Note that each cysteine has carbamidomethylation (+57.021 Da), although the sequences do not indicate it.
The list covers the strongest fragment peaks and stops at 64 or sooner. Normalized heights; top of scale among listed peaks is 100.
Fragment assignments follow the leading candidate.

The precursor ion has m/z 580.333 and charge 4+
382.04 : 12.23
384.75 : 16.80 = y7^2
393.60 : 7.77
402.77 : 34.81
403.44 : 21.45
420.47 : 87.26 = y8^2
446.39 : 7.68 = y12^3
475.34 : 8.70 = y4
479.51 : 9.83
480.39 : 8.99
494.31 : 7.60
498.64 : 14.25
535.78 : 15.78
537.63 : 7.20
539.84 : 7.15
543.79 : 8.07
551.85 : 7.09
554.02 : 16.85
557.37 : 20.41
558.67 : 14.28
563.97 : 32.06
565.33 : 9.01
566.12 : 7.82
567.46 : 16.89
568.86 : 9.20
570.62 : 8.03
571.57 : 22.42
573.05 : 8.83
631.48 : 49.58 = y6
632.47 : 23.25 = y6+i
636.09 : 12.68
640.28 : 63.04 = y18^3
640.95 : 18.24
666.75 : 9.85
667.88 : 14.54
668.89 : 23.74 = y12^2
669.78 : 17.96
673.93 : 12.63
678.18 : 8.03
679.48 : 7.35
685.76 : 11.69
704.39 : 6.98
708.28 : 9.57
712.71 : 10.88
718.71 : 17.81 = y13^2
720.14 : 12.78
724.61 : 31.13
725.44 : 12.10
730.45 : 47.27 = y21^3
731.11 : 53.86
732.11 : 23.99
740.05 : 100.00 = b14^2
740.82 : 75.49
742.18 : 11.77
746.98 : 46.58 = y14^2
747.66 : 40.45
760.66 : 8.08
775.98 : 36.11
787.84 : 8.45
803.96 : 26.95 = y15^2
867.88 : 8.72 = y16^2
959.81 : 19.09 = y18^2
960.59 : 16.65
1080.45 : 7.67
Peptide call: KGLTPSQIGVLLRDAHGVTQAR with an M+1 precursor
Probability: 0.45
Runners-up: KGLTPSQ[+0.9840]IGVLLRDAHGVTQAR (0.30); another sequence or form (0.25)
Either deamidation, or the instrument picked a heavier isotope.
Observed mass: 2317.303 Da (M+1 peak)

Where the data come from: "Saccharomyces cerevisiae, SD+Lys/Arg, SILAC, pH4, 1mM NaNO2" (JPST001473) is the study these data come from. The sample comes from Saccharomyces cerevisiae. The study asks how nitrite-derived reactive nitrogen species impair yeast ethanol fermentation, focusing on tyrosine nitration of pyruvate decarboxylase Pdc1. For proteomics, a SILAC design was used: light-labelled untreated cells and heavy-labelled cells treated with 1 mM acidified nitrite for 1 h were mixed, separated by SDS-PAGE, and the gel slices were digested and analysed to find nitrated or aminotyrosine peptides. Sample conditions: material: whole cells; medium: SD medium pH 4.0 with arginine and lysine; time: 1 h; extract: SDS-PAGE gel slice, trypsin digest; silac mix: light untreated control and heavy 1 mM NaNO2. Digestion: trypsin. The fragmentation method was CID, and the measurements were made on LTQ Orbitrap. MS2 resolution: low (0.5 m/z tolerance).